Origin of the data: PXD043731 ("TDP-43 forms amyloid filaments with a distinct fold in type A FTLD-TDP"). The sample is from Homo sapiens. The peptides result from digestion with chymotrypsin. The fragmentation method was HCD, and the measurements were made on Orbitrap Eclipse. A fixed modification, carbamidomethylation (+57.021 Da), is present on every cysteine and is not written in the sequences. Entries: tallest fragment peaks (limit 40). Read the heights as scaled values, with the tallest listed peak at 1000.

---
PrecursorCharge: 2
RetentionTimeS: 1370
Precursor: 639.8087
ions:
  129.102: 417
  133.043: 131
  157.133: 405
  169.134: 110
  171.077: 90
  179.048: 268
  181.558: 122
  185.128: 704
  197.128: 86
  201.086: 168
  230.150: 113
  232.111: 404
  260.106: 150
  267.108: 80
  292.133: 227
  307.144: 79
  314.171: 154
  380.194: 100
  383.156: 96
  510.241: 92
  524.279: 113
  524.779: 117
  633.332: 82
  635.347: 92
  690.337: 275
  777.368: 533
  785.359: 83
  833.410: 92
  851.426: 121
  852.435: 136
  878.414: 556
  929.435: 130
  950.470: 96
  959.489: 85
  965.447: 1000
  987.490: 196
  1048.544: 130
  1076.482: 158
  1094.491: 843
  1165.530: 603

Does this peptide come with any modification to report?
No modification to report.

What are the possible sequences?
IAESTSGRGQCL
Confidence in the match: almost certain

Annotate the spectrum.
965.447 y9, 1094.491 y10, 185.128 b2, 1165.530 y11, 878.414 y8, 777.368 y7, 157.133 a2, 690.337 y6, 292.133 y2, 987.490 b10, 201.086 int AE, 1076.482 y10-H2O, 314.171 b3, 133.043 C(cam) immonium, 959.489 a10

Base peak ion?
You are looking at y9 at m/z 965.447, which corresponds to the last 9 residues (STSGRGQCL), charge 1+.

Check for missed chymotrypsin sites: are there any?
None were missed.

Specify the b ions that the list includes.
b2, b3 and b10.